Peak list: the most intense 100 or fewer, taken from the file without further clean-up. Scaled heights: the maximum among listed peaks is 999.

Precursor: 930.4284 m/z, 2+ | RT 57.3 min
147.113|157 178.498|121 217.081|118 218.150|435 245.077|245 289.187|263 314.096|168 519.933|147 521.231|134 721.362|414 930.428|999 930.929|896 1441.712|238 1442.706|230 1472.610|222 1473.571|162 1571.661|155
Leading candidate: DESSPYAAMLAAQDVAAK with a sodium ion in place of a proton (+21.982 Da) (unlocalised) [tentative]
Neutral mass: 1858.842 Da
Matched peaks:
147.113  y1
217.081  a2
218.150  y2
245.077  b2
289.187  y3
314.096  b3-H2O
721.362  y14++
930.428  precursor++
930.929  precursor++ M+1
1441.712  y14
1442.706  y14 M+1
1571.661  b15

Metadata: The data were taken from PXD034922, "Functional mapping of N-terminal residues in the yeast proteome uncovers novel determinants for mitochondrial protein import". The sample was prepared from Saccharomyces cerevisiae. Enzyme used for proteolysis: trypsin. Fragmentation was carried out by HCD, with Q Exactive as the instrument.